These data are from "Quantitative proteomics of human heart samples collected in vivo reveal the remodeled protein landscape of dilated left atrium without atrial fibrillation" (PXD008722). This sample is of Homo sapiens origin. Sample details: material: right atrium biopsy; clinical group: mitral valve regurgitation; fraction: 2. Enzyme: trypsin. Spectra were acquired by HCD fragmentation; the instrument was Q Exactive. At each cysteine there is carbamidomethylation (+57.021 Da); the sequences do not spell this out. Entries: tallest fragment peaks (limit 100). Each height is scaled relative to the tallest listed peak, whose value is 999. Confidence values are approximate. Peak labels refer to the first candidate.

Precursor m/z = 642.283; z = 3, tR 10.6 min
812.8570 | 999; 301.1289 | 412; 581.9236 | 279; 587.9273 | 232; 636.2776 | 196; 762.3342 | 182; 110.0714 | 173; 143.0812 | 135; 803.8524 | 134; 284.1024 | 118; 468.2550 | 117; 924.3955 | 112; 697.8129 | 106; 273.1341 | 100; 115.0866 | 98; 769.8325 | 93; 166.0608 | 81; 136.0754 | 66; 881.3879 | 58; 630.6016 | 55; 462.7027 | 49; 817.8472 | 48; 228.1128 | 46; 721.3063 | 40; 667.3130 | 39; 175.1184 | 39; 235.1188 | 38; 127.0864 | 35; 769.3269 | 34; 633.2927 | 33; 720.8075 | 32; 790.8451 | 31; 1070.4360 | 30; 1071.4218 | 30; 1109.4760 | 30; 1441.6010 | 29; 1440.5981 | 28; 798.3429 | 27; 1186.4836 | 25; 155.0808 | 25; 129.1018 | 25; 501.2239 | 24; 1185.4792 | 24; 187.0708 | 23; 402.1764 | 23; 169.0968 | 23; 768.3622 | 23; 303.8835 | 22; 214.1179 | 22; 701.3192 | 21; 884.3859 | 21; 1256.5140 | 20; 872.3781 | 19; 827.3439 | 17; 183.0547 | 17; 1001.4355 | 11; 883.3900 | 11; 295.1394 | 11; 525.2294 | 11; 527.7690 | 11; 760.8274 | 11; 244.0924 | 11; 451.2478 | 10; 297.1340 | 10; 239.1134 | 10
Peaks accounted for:
| m/z | ion |
|---|---|
| 812.8570 | y13++ |
| 301.1289 | b2 |
| 587.9273 | y14+++ |
| 636.2776 | prec-H2O+++ |
| 762.3342 | y12++ |
| 110.0714 | immonium H |
| 803.8524 | y13-H2O++ |
| 924.3955 | y7 |
| 697.8129 | y11++ |
| 273.1341 | a2 |
| 136.0754 | immonium Y |
| 881.3879 | y14++ |
| 462.7027 | y7++ |
| 667.3130 | y5 |
| 175.1184 | y1 |
| 633.2927 | y10++ |
| 1109.4760 | y9 |
| 798.3429 | b6-H2O |
| 501.2239 | b8++ |
| 402.1764 | b3 |
| 872.3781 | y14-H2O++ |
| 827.3439 | y6 |
| 1001.4355 | b8 |
| 239.1134 | internal HT |
Ranked matches:
1) YHTEERGQPCSQNYR (prob. 0.99)
Calculated monoisotopic mass: 1923.8282 Da
Bonds covered: 10 of 14
Taxon: Homo sapiens
Measured neutral mass: 1923.827 Da
Residues whose order the peaks leave open: G7-Q8, S11-Y14